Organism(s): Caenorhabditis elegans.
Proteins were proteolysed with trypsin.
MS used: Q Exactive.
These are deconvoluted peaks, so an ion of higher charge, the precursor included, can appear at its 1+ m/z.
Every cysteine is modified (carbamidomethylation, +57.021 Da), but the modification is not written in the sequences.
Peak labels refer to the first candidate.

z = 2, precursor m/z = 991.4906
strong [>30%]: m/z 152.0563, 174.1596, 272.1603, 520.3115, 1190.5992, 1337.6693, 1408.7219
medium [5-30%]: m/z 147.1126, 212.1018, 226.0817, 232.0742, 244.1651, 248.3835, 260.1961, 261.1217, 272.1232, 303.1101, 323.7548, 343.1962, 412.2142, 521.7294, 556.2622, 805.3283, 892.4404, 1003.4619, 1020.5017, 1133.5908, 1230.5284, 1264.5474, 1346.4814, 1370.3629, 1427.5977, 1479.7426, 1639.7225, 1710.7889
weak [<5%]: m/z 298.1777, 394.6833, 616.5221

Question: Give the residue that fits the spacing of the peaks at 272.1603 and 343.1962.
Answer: The step is 71.0359; alanine (A) has residue mass 71.0371 and matches it.

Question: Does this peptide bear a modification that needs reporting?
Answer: No modification to report.

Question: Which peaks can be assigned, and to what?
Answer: 147.1126: y1+ +K; 260.1961: y2+ +I; 520.3115: y4+ +PY; 892.4404: y8+; 1020.5017: y9+ +Q; 1133.5908: y10+ +L; 1190.5992: y11+ +G; 1337.6693: y12+ +F; 1408.7219: y13+ +A; 1479.7426: y14+ +A; 1710.7889: y16+ +AC; 272.1603: b3+ +TGL; 343.1962: b4+ +A; 1003.4619: y9-NH3+; 244.1651: a3+; 232.0742: AC internal; 261.1217: PY internal; 303.1101: ACA internal

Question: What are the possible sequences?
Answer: TGLACAAFGLQGDAEPYIK, confident

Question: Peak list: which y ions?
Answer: y1, y2, y4, y8, y9, y10, y11, y12, y13, y14 and y16.